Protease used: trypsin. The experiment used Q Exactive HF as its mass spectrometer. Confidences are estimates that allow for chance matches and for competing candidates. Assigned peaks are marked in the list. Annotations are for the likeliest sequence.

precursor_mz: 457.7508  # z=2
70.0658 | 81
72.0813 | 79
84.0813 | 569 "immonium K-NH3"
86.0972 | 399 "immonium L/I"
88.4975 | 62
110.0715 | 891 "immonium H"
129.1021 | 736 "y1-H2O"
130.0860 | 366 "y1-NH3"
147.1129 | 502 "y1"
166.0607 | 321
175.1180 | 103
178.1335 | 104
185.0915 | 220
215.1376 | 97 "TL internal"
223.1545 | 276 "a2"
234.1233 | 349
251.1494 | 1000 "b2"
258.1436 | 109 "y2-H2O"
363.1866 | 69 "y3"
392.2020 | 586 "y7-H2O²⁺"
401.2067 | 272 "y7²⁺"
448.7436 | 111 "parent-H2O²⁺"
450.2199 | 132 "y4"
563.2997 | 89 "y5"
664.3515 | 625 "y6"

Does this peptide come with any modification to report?
None.

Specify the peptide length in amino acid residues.
The peptide is 8 residues long.

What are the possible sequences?
LHTLSSEK
Reliability: 99%

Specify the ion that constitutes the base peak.
The signal at m/z 251.1494 corresponds to b2, namely the first 2 residues (LH), charge 1+.

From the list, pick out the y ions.
y1, y3, y4, y5, y6 and y7.

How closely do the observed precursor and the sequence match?
A theoretical m/z of 457.7507 puts the error at +0.2 ppm.